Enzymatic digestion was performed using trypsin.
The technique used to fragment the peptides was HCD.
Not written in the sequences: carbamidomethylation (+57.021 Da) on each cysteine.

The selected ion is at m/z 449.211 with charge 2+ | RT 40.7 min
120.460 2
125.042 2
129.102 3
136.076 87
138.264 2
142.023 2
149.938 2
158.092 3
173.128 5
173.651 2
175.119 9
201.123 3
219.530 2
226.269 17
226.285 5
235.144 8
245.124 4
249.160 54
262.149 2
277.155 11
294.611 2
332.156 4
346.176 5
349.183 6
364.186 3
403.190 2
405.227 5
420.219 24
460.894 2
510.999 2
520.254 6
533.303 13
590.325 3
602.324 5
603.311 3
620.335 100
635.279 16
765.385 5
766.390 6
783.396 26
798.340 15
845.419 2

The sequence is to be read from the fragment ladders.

The precursor ion (m/z 449.211, charge 2+) has a neutral mass of 896.407 Da.

From a start of water plus a proton (19.018), the y ions read from the C-terminal end:
y1 175.119: +156.101 = R
y3 405.227: +230.108 = a gap that fits E + T, or M + V (order open)
y4 520.254: +115.027 = D
y5 635.279: +115.025 = D
y6 798.340: +163.061 = Y
How far from the last y ion to MH+? 99.07 = V

Combined: VYDD<230.108>R. These steps give only the mass of each gap.

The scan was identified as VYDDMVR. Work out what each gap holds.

230.108 Da is MV, whose residues add up to 230.109.
Calculated mass 896.406 Da; observed 896.407 Da.

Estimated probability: 98%
Ion assignments: 136.076 imm. Y; 158.092 y(1)-NH3; 175.119 y(1); 235.144 a(2); 245.124 b(2)-H2O; 405.227 y(3); 520.254 y(4); 635.279 y(5); 798.340 y(6)